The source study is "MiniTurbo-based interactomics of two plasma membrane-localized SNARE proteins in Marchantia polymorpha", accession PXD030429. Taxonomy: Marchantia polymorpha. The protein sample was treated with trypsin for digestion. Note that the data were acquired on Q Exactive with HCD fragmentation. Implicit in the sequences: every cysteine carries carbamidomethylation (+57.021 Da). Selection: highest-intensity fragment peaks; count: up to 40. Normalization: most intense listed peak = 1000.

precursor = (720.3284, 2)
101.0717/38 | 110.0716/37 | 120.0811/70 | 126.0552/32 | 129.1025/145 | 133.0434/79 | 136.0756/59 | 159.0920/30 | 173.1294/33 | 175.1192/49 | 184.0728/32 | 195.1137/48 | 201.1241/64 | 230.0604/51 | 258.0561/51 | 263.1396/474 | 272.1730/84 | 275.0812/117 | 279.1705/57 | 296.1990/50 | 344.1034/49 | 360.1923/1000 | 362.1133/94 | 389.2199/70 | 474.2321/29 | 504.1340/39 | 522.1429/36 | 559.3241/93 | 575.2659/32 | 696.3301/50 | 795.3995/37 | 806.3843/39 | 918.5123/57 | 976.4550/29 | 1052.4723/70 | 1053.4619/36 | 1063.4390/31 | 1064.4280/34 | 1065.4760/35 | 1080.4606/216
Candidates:
  CNSCPYKGLPPF: 85%
  anything else: 15%
Calculated mass: 1438.6373 Da | Explained intensity: 72% | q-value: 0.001 | Protein: Anamorsin homolog (Mp_5g14280, A0AAF6BI97) | Peptide ends: one end was not made by the enzyme | Order taken from the database: C1-N2, P5-L9, P11-F12
Matched peaks: [(120.0811, "imm F"), (133.0434, "a1"), (136.0756, "imm Y"), (195.1137, "int(PP)"), (258.0561, "b2-NH3"), (263.1396, "y2"), (275.0812, "b2"), (344.1034, "b3-H2O"), (360.1923, "y3"), (362.1133, "b3"), (389.2199, "int(PYK)"), (504.1340, "b4-H2O"), (522.1429, "b4"), (559.3241, "int(PYKGL)"), (918.5123, "y8"), (1052.4723, "a9"), (1063.4390, "b9-NH3"), (1080.4606, "b9")]